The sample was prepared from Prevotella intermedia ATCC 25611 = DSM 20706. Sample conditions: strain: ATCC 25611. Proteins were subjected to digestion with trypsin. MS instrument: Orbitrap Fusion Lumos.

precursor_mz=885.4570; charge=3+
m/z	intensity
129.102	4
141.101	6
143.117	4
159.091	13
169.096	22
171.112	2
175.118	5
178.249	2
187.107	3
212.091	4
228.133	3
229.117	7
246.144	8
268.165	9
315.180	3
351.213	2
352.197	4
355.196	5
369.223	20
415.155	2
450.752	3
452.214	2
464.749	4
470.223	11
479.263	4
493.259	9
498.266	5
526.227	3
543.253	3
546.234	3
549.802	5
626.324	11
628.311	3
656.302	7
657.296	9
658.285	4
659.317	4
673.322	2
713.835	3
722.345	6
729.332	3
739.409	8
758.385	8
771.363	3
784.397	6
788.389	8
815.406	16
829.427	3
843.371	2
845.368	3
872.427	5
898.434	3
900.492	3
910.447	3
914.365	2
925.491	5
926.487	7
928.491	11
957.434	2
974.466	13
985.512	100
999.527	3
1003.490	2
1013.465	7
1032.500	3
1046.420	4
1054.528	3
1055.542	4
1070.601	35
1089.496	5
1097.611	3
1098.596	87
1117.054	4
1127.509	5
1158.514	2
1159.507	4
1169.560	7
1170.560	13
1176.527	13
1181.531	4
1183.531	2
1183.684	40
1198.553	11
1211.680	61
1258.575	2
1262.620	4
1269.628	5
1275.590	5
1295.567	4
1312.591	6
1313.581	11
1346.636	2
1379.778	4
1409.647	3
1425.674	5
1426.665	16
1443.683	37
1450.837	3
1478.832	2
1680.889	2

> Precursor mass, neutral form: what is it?
Multiplying (m/z − 1.00728) by 3 gives a neutral mass of 2653.349 Da.

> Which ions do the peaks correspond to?
* 246.14 = y2 +NL
* 788.39 = y7
* 974.47 = y8 +W
* 1089.50 = y9 +D
* 1176.53 = y10 +S
* 1275.59 = y11 +V
* 1346.64 = y12 +A
* 1443.68 = y13 +P
* 722.35 = y13++
* 546.23 = b4
* 659.32 = b5 +I
* 758.39 = b6 +V
* 815.41 = b7 +G
* 928.49 = b8 +L
* 464.75 = b8++
* 985.51 = b9 +G
* 493.26 = b9++
* 1098.60 = b10 +I
* 549.80 = b10++
* 1211.68 = b11 +I
* 1379.78 = b13 +PA
* 1478.83 = b14 +V
* 1680.89 = b16 +SD
* 228.13 = y2-H2O
* 229.12 = y2-NH3
* 771.36 = y7-NH3
* 957.43 = y8-NH3
* 1158.51 = y10-H2O
* 1159.51 = y10-NH3
* 1258.58 = y11-NH3
* 1425.67 = y13-H2O
* 1426.67 = y13-NH3
* 713.84 = y13-NH3++
* 900.49 = a8
* 1070.60 = a10
* 1183.68 = a11
* 1450.84 = a14
* 141.10 = PA-CO internal
* 143.12 = GL-CO internal
* 169.10 = PA internal
* 171.11 = GL internal
* 187.11 = VS internal
* 268.17 = PAV internal
* 315.18 = WK internal
* 355.20 = PAVS internal
* 415.16 = NDNA internal
* 470.22 = PAVSD internal
* 656.30 = PAVSDW internal
* 159.09 = imm W

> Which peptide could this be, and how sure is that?
MREEIVGLGIIPAVSDWKNDNANL
ID confidence: 99%
Looks chimeric with: WTDKVM[+15.9949]ELM[+15.9949]DTVDEWIQEPPR [z=3] - y1 175.12, y3 369.22, y4 498.27, y5 626.32, y6 739.41, y7 925.49, y8 1054.53, y9 1169.56